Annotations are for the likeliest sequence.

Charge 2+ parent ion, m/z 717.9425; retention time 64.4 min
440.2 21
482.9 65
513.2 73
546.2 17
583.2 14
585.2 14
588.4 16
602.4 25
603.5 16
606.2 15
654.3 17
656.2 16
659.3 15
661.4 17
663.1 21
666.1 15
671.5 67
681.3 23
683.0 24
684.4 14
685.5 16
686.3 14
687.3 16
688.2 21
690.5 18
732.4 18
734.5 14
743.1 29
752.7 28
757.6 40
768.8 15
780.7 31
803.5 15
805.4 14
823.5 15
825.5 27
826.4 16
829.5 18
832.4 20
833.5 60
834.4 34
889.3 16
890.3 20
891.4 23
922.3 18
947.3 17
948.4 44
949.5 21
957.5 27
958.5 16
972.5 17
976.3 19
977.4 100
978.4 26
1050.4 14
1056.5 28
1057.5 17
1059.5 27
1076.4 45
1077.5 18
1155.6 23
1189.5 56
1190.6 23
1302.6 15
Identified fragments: 585.2: b5-NH3, 588.4: y5-H2O, 602.4: b5, 606.2: y5, 659.3: b6, 829.5: b8, 833.5: y8, 834.4: y8 13C, 948.4: y9, 949.5: y9 13C, 957.5: b9, 958.5: b9 13C, 1056.5: b10, 1057.5: b10 13C, 1059.5: y10-NH3, 1076.4: y10, 1077.5: y10 13C, 1155.6: b11, 1189.5: y11, 1190.6: y11 13C, 1302.6: y12
Peptide: K(+4.03)ILQDGGLQVVEK(+4.03) [very strong]
Mods: a SILAC label on K1 and a SILAC label on K13
Formula: C63H103[2H]8N17O20
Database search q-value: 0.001
Species: Homo sapiens
Measured neutral mass: 1433.870 Da

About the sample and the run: Organism(s): Homo sapiens. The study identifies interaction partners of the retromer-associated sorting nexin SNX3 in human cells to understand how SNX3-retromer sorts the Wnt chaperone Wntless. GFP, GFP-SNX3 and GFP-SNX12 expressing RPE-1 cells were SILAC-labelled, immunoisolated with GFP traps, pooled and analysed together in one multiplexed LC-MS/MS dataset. Conditions of this sample: strain: RPE-1; material: cell lysate; extract: GFP nanotrap immunoprecipitation; silac channels: GFP (light), GFP-SNX3 (medium), GFP-SNX12 (heavy). Enzymatic digestion was performed using trypsin. These are CID spectra acquired on LTQ Orbitrap Velos. Fragments were measured at unit resolution, so match them within 0.5 m/z.